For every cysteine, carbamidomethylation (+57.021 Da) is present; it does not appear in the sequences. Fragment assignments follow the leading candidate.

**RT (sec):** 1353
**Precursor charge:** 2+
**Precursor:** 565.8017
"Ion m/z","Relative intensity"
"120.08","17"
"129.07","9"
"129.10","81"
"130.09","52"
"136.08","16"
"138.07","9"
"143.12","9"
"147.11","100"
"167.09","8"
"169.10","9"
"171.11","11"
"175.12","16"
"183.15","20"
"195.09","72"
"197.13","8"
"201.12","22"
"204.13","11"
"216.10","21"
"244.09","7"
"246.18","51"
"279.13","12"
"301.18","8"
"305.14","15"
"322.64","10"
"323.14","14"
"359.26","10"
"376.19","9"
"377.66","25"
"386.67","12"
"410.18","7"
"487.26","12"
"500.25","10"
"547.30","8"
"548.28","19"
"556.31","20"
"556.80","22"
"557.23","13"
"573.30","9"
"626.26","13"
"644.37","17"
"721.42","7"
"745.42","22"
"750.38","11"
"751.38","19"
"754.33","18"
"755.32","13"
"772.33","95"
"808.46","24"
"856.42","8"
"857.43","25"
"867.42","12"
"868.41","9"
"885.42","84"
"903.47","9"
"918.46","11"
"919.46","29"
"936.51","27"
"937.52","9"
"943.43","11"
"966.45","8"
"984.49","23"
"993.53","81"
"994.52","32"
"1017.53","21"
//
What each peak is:
m/z 147.11: y1+ +K
m/z 246.18: y2+ +V
m/z 359.26: y3+ +L
m/z 721.42: y6+ +FSQ
m/z 808.46: y7+ +S
m/z 936.51: y8+ +Q
m/z 993.53: y9+ +G
m/z 195.09: b2+ +HG
m/z 323.14: b3+ +Q
m/z 410.18: b4+ +S
m/z 557.23: b5+ +F
m/z 279.13: b5++
m/z 322.64: b6++ +S
m/z 772.33: b7+ +Q
m/z 386.67: b7++
m/z 885.42: b8+ +L
m/z 984.49: b9+ +V
m/z 129.10: y1-H2O+
m/z 130.09: y1-NH3+
m/z 305.14: b3-H2O+
m/z 626.26: b6-H2O+
m/z 754.33: b7-H2O+
m/z 377.66: b7-H2O++
m/z 867.42: b8-H2O+
m/z 868.41: b8-NH3+
m/z 167.09: a2+
m/z 857.43: a8+
m/z 556.80: precursor-H2O++
m/z 216.10: int QS
m/z 120.08: imm. F
Suggested sequence: HGQSFSQLVK (99%)
PTMs: none | Chemical formula: C50H79N15O15 | Theoretical neutral mass: 1129.5880 Da | Precursor mass error: +0.7 ppm | Intensity explained: 68% | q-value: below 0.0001 | Protein's organism: Caenorhabditis elegans | Measured neutral mass: 1129.589 Da | Residues the ladder does not order: none

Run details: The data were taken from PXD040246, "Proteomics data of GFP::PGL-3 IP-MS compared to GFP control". Biological source: Caenorhabditis elegans. The sample: material: embryos; treatment: heat stress (26 °C); extract: GFP-Trap immunoprecipitation. Enzymatic digestion was performed using trypsin. Mass spectrometer Orbitrap Exploris 480, fragmentation HCD.